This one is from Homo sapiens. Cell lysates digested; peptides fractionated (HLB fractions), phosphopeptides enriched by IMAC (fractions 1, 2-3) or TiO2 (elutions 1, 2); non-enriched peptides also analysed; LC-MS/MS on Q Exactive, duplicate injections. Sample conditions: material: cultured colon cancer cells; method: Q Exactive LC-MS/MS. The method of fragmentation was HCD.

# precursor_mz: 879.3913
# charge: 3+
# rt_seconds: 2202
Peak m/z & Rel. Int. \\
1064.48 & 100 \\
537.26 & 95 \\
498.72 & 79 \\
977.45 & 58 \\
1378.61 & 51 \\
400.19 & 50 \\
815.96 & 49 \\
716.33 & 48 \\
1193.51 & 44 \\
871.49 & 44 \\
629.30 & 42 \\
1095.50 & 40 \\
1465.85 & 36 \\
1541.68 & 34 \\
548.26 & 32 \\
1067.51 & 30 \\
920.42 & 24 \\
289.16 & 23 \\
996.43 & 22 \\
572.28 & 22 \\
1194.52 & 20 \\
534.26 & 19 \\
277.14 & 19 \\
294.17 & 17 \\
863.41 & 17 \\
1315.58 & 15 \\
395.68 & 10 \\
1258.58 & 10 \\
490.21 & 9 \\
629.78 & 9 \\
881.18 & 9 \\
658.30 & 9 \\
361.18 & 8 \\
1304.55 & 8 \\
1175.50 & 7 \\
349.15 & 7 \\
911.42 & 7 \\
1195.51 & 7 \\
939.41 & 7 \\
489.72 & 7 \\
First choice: RQDHPSSMGVYGQESGGFSGPGENR [0.99]
Mods: none | Calculated monoisotopic mass: 2635.1470 Da | Intensity explained: 81% | Cleavages seen: 17 of 24 | Source protein: RNA-binding protein EWS (EWSR1, Q01844) | Observed mass: 2635.152 Da | Order not fixed by the main ion series: R1-D3, P5-S6, S7-M8, P21-E23, N24-R25
Ions assigned:
y11 1064.48
b4 537.26
b9++ 498.72
y10 977.45
y14 1378.61
b3 400.19
y7 716.33
y12 1193.51
y6 629.30
b10 1095.50
y15 1541.68
b10++ 548.26
a10 1067.51
y9 920.42
y2 289.16
b9 996.43
y5 572.28
y8 863.41
b12 1315.58
b7-H2O++ 395.68
b11 1258.58
b9-NH3++ 490.21
b11++ 629.78
b12++ 658.30
b6++ 361.18
y13-NH3 1304.55
y12-H2O 1175.50
int(YGQ) 349.15
a8 911.42
b8 939.41
b9-H2O++ 489.72